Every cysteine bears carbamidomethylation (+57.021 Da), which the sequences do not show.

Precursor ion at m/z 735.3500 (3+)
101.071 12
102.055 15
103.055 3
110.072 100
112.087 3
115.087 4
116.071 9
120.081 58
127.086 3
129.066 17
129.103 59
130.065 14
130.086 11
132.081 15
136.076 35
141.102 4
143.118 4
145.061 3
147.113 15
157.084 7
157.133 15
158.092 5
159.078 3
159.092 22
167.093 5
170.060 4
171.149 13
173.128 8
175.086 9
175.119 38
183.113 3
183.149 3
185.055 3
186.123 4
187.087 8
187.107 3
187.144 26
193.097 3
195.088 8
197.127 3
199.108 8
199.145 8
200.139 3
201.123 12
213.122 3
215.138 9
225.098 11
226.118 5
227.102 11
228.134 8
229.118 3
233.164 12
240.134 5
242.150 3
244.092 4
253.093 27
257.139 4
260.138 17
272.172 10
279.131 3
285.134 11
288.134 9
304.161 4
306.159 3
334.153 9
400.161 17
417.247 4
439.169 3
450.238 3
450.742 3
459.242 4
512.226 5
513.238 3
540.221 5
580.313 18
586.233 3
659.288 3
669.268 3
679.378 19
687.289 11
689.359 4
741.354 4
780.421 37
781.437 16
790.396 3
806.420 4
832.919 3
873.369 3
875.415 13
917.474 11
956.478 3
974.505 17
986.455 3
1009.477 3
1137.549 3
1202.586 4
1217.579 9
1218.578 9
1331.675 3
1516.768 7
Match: TWDHFWLNEGHTVYLER at M+1
Estimated confidence: likely, 75%
Other possibilities: TWDHFWLN[Deamidated]EGHTVYLER - long shot, 10%
Protein match: Leukotriene A-4 hydrolase (LTA4H, P09960) | Residues: 311-327 | Precursor neutral mass: 2203.028 Da (M+1 peak)
Identified fragments, assuming the first:
102.055: immonium E
110.072: immonium H
112.087: immonium R-NH3
120.081: immonium F
136.076: immonium Y
158.092: y1-NH3
159.092: immonium W
167.093: int. GH-CO
173.128: int. TV-CO
175.119: y1
183.113: int. TV-H2O
195.088: int. GH
200.139: int. LN-CO
201.123: int. TV
225.098: int. DH-CO
228.134: int. LN
244.092: int. NE
253.093: int. DH
257.139: int. HF-CO
260.138: a2
285.134: int. HF
288.134: b2
304.161: y2
306.159: int. FW-CO
334.153: int. FW
400.161: int. DHF
417.247: y3
439.169: int. WDH
450.238: y7-H2O++
450.742: y7-H2O++ 13C
459.242: y7++
512.226: a4
540.221: b4
580.313: y4
669.268: b5-H2O
679.378: y5
687.289: b5
780.421: y6
873.369: b6
917.474: y7
974.505: y8
986.455: b7
1217.579: y10
1218.578: y10 13C
1516.768: y12

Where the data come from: The sample was taken from Homo sapiens. The sample: material: peripheral blood mononuclear cells; treatment: untreated control; extract: cytoplasmic proteins; method: LC-MS/MS, Q Exactive. Digestion: trypsin. Fragmentation mode: HCD.